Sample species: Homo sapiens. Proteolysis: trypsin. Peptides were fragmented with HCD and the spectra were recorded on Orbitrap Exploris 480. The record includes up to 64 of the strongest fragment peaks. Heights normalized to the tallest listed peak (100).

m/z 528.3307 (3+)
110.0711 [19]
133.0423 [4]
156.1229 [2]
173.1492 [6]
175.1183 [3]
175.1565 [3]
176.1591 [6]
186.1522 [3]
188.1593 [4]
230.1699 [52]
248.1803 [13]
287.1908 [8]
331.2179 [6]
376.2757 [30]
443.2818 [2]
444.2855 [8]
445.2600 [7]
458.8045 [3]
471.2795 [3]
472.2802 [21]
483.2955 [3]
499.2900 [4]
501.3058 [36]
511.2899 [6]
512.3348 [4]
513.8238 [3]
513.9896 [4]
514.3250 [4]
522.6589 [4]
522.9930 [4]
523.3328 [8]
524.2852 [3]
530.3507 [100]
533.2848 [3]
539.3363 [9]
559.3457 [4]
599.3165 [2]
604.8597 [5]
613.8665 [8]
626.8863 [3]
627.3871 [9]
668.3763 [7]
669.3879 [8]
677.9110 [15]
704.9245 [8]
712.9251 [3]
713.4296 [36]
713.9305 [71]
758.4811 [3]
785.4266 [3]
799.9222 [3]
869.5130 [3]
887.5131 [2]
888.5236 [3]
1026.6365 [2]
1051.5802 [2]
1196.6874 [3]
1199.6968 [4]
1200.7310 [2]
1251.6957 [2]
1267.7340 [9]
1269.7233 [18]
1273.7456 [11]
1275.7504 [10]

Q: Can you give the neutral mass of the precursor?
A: That works out to 1581.970 Da: (m/z − 1.00728) × 3.

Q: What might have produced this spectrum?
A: (tmt)-TNIK(tmt)EYK(tmt)
Est. probability: 0.95
Competing matches: none in contention

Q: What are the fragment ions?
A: 376.2757 = y1, 539.3363 = y2, 668.3763 = y3, 626.8863 = y6^2, 331.2179 = b1, 445.2600 = b2, 1026.6365 = b5-H2O, 513.8238 = b5-H2O^2, 530.3507 = a3, 522.6589 = p-NH3^3, 230.1699 = cleaved tag, 514.3250 = b5-H2O^2 M+1, 522.9930 = p-NH3^3 M+1